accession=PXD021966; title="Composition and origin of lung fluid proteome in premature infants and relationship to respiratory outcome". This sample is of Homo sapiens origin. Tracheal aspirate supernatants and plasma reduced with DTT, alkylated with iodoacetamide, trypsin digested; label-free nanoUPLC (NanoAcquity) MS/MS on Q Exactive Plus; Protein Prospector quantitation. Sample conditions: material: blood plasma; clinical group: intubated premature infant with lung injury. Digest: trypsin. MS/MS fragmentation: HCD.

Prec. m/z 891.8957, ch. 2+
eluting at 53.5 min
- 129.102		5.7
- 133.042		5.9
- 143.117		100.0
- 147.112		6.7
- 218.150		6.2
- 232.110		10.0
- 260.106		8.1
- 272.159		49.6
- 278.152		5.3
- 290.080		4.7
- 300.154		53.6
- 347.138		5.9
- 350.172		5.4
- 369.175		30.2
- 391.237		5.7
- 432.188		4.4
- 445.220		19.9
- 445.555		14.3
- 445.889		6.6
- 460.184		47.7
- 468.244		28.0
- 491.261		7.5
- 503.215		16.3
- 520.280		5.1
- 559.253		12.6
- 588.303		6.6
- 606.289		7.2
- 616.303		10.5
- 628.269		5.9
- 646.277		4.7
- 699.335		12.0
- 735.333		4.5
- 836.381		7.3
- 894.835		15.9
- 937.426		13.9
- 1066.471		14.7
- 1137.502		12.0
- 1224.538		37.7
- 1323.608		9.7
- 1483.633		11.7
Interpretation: [Carbamidomethyl]-IEC[Carbamidomethyl]VSAETTEDC[Carbamidomethyl]IAK
Confidence: low, 60%
Runners-up: IE[Carbamidomethyl]C[Carbamidomethyl]VSAETTEDC[Carbamidomethyl]IAK - very low, 10%; another sequence or form - very low, 30%
The site of the modification is ambiguous.
Interpreted peaks (first sequence): 129.10 is y1-H2O | 133.04 is immonium C(cam) | 143.12 is a1 | 147.11 is y1 | 218.15 is y2 | 232.11 is C[Carbamidomethyl]V-CO internal | 260.11 is C[Carbamidomethyl]V internal | 272.16 is a2 | 290.08 is EC[Carbamidomethyl] internal | 300.15 is b2 | 347.14 is C[Carbamidomethyl]VS internal | 432.19 is a3 | 460.18 is b3 | 491.26 is y4 | 559.25 is b4 | 606.29 is y5 | 628.27 is b5-H2O | 646.28 is b5 | 735.33 is y6 | 836.38 is y7 | 937.43 is y8 | 1066.47 is y9 | 1137.50 is y10 | 1224.54 is y11 | 1323.61 is y12 | 1483.63 is y13